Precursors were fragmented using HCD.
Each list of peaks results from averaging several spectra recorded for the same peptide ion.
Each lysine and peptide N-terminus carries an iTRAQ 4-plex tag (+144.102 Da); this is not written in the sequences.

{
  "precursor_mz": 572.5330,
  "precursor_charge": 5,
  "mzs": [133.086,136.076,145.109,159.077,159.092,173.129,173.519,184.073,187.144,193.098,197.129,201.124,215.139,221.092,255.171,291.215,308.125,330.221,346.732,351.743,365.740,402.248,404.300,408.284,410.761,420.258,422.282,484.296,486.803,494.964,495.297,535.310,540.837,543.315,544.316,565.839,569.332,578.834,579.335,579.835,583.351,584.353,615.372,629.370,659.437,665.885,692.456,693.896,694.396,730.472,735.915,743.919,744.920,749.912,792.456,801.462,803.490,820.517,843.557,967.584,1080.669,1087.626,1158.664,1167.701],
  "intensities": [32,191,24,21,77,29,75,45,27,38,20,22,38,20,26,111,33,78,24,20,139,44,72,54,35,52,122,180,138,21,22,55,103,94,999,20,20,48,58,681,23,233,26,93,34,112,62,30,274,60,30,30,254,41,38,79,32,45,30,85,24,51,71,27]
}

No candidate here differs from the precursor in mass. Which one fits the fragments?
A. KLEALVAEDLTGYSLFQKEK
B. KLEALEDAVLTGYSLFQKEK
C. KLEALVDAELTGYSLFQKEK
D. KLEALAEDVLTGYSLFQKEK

(B)
b and y ions with a match: 23 for A, 28 for B, 23 for C and 25 for D.

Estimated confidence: 99%
Fragment annotation: {"immonium Y": 136.076, "whole tag": 145.109, "int(TG)": 159.077, "int(SL-CO)": 173.129, "int(LT-CO)": 187.144, "int(GY-CO)": 193.098, "int(LT-H2O)": 197.129, "int(SL)": 201.124, "int(LT)": 215.139, "int(GY)": 221.092, "y_1": 291.215, "int(GYS)": 308.125, "b_3²⁺": 330.221, "y_3²⁺": 346.732, "b_4²⁺": 365.740, "y_2-H2O": 402.248, "y_4²⁺": 410.761, "y_2": 420.258, "b_5²⁺": 422.282, "y_5²⁺": 484.296, "b_6²⁺": 486.803, "b_7-H2O²⁺": 535.310, "y_6²⁺": 540.837, "b_7²⁺": 544.316, "b_8²⁺": 579.835, "y_7²⁺": 584.353, "b_9²⁺": 629.370, "b_3": 659.437, "y_8²⁺": 665.885, "y_3": 692.456, "y_9²⁺": 694.396, "b_4": 730.472, "y_10-H2O²⁺": 735.915, "y_10²⁺": 744.920, "y_11-H2O²⁺": 792.456, "y_11²⁺": 801.462, "y_4-NH3": 803.490, "y_4": 820.517, "b_5": 843.557, "y_5": 967.584, "y_6": 1080.669, "b_7": 1087.626, "b_8": 1158.664, "y_7": 1167.701}